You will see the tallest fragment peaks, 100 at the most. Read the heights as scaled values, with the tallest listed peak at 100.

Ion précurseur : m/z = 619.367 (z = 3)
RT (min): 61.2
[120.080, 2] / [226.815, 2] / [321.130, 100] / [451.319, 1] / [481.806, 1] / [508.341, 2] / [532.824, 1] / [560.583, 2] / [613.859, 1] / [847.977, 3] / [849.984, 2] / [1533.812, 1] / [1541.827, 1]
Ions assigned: y5++ (481.81); F immonium (120.08)
Peptide candidates:
- [TMTpro]-VFEVDK[TMTpro]NQIR (60%)

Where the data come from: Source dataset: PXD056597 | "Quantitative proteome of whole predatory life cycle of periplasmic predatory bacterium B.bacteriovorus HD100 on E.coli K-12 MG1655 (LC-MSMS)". Sample species: Bdellovibrio bacteriovorus HD100. Sample conditions: strain: HD100 and K-12 MG1655; material: cell pellet; genotype: wild type; medium: Ca/HEPES buffer. The digestion used trypsin. Instrument used: Orbitrap Fusion Lumos.